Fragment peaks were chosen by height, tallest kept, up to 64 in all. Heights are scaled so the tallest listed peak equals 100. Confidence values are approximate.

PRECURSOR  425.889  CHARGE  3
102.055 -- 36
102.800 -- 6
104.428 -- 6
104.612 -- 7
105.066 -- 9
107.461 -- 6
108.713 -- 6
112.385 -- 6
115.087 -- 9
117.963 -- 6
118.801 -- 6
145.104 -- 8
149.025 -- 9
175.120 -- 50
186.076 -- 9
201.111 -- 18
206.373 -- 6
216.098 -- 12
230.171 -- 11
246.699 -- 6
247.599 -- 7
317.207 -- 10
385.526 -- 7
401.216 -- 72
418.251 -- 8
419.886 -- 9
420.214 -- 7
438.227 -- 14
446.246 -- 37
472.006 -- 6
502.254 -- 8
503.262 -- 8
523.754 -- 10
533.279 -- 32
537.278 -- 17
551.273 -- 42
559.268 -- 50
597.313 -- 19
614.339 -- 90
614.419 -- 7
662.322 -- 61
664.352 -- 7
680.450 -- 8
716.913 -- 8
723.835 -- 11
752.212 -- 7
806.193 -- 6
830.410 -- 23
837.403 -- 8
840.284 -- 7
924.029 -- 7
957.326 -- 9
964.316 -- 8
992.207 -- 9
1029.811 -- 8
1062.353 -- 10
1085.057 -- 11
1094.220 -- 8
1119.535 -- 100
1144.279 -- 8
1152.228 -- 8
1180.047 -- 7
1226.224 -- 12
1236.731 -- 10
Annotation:
175.12 y1 +R
401.22 y3 +PE
201.11 y3²⁺
614.34 y5 +GR
830.41 y7 +SE
317.21 b1 +(tmt)-S
446.25 b2 +E
533.28 b3 +S
662.32 b4 +E
438.23 b6²⁺ +GR
551.27 b8²⁺ +PE
597.31 y5-NH3
418.25 a2
419.89 precursor-H2O³⁺
420.21 precursor-NH3³⁺
102.06 Imm-E
230.17 cleaved tag
Best match: (tmt)-SESEGRPER
P(correct): 0.95
Molecular formula: C48[13C]4H87N16[15N]O20; Calculated mass: 1274.6418 Da; Matched intensity: 51%; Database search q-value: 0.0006; Taxon: Mus musculus; Measured neutral mass: 1274.645 Da; Stretches of unproven order: G5-R6, P7-E8

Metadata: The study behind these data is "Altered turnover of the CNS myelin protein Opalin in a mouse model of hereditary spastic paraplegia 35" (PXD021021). The sample originates from Mus musculus. Recorded for this sample: material: brain myelin; mixed conditions: wild type and FA2H knockout at 6, 13 and 17 months. Protein digestion was performed with trypsin. Spectrometer: LTQ Orbitrap Velos. Where isotope peaks gave a fragment's charge, it was converted to its singly charged m/z.